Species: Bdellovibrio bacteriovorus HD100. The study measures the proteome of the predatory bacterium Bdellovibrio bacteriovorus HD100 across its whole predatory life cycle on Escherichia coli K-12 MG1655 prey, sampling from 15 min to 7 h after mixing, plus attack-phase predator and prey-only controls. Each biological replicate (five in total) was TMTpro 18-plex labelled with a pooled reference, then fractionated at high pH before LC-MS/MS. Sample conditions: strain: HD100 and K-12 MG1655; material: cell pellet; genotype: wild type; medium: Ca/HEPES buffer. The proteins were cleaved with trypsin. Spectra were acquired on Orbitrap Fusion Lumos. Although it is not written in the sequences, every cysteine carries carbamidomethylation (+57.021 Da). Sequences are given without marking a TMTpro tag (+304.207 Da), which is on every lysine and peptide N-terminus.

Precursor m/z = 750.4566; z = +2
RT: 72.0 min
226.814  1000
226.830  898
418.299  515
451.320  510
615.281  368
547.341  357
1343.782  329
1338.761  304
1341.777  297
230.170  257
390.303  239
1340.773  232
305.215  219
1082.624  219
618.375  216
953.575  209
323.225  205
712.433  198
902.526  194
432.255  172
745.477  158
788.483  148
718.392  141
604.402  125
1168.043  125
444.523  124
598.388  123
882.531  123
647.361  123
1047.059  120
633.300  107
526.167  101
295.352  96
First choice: IEAGLNFK
P(correct): 0.99
Close rivals: -
Chemical formula: C57[13C]14H116N12[15N]4O18
Error: -1.2 ppm
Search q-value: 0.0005
Protein: Uncharacterized protein (Bd1601, Q6MMM5)
Residues: 283-290
Organism: Bdellovibrio bacteriovorus
Neutral mass: 1498.899 Da
Stretches of unproven order: G4-L5
Fragment matches:
226.814  1000 = unknown
226.830  898 = unknown
418.299  515 = b1
451.320  510 = y1
615.281  368 = unknown
547.341  357 = b2
1343.782  329 = unknown
1338.761  304 = unknown
1341.777  297 = unknown
230.170  257 = unknown
390.303  239 = a1
1340.773  232 = unknown
305.215  219 = cleaved tag
1082.624  219 = y7
618.375  216 = b3
953.575  209 = y6
323.225  205 = unknown
712.433  198 = y3
902.526  194 = b6
432.255  172 = unknown
745.477  158 = unknown
788.483  148 = b5
718.392  141 = unknown
604.402  125 = unknown
1168.043  125 = unknown
444.523  124 = unknown
598.388  123 = y2
882.531  123 = y5
647.361  123 = unknown
1047.059  120 = unknown
633.300  107 = unknown
526.167  101 = unknown
295.352  96 = unknown